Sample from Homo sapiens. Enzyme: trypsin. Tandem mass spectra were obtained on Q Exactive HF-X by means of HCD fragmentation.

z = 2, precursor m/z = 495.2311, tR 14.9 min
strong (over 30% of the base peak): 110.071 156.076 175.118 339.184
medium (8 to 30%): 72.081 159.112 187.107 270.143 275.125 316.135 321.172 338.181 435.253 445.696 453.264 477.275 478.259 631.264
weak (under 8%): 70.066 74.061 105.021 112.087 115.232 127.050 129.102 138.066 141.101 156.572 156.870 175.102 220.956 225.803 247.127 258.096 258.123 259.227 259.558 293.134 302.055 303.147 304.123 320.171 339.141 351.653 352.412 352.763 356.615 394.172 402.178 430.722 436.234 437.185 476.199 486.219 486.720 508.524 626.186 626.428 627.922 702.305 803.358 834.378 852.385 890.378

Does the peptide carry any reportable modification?
No.

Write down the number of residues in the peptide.
Number of residues: 9.

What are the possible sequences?
VSTAHSNHH (99%)

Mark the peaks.
imm V at 72.081, imm T at 74.061, imm H at 110.071, y1-18 at 138.066, y1 at 156.076, a2 at 159.112, b2 at 187.107, b3-18 at 270.143, y2-18 at 275.125, y2 at 293.134, y5^2+ at 316.135, int HSN at 339.141, y6^2+ at 351.653, y7^2+ at 402.178, y8-17^2+ at 437.185, y8^2+ at 445.696, y4-18 at 476.199, prec-18^2+ at 486.219, prec-17^2+ at 486.720, y5 at 631.264, y6 at 702.305, y7 at 803.358, b8 at 834.378, y8 at 890.378